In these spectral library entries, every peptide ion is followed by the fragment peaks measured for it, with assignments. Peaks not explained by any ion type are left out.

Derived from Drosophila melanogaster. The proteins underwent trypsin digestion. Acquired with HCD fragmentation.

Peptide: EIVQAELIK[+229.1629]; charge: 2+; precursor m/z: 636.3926
172.109/6.2% = internal QA-CO
183.077/6.4% = internal AE-H2O
200.103/9.6% = internal QA
201.087/8.5% = internal AE
215.139/100.0% = a2
225.124/10.2% = b2-H2O
228.135/31.0% = internal VQ
230.170/38.5% = intact tag
243.134/49.5% = b2
299.172/7.9% = internal VQA
311.135/5.3% = internal QAE-H2O
314.172/5.7% = internal AEL
324.193/9.7% = b3-H2O
329.146/10.9% = internal QAE
341.218/5.8% = internal IVQ
342.203/4.1% = b3
359.250/2.8% = y1-NH3
376.276/78.7% = y1
428.215/4.0% = internal VQAE
442.230/3.4% = internal QAEL
452.252/2.7% = b4-H2O
456.791/8.0% = y6-H2O++
489.361/62.2% = y2
523.288/3.1% = b5-H2O
541.301/3.2% = b5
602.446/40.9% = y3
713.479/6.7% = y4-H2O
731.488/36.8% = y4
802.526/43.2% = y5
912.579/4.2% = y6-H2O
913.558/13.0% = y6-NH3
930.586/10.5% = y6
1029.651/4.2% = y7
Conf.: 0.99